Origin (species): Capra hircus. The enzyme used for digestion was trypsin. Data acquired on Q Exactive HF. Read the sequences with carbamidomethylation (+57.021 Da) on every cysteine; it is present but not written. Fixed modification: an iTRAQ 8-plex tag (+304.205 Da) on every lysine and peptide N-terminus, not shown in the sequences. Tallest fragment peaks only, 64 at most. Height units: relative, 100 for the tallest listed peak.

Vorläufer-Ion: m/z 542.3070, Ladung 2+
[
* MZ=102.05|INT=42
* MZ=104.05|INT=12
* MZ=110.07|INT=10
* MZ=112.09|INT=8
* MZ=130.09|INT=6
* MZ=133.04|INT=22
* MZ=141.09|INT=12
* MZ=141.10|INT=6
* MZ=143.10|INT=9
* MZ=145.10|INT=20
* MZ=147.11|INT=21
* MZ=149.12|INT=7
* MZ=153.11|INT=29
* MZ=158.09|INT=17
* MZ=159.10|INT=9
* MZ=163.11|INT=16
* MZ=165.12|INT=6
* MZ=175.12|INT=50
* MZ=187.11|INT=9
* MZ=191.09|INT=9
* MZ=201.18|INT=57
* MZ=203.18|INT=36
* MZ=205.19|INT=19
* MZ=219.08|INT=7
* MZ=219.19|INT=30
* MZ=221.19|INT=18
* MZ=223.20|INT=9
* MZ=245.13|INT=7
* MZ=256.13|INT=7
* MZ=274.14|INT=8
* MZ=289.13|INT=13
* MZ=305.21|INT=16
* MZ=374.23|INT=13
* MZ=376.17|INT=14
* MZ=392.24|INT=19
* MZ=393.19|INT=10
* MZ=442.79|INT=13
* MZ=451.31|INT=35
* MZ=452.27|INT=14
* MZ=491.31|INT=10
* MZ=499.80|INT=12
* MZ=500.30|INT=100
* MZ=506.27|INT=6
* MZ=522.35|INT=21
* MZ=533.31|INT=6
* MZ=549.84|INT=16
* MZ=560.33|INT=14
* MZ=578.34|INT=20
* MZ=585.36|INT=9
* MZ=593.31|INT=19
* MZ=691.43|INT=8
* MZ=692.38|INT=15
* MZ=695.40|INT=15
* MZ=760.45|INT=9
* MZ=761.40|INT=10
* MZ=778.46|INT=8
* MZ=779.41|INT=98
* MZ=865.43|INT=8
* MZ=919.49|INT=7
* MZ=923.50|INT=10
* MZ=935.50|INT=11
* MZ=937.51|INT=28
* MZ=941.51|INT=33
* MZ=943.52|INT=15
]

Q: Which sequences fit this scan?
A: SVSLSMR
Posterior probability: 0.99
Lower-ranked matches: none

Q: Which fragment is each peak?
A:
m/z 104.05: imm(M)
m/z 112.09: imm(R-NH3)
m/z 158.09: y1-NH3
m/z 175.12: y1
m/z 245.13: y4-NH3^2+
m/z 289.13: y2-NH3
m/z 305.21: cleaved tag
m/z 376.17: y3-NH3
m/z 392.24: b1
m/z 393.19: y3
m/z 491.31: b2
m/z 506.27: y4
m/z 533.31: precursor-H2O^2+
m/z 560.33: b3-H2O
m/z 578.34: b3
m/z 593.31: y5
m/z 691.43: b4
m/z 692.38: y6
m/z 760.45: b5-H2O
m/z 778.46: b5

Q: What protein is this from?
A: BCL2 interacting protein 3 like (BNIP3L, A0A452FZP7), residues 172 to 178 (other genes whose proteins hold it: 3).

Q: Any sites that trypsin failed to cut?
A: None present.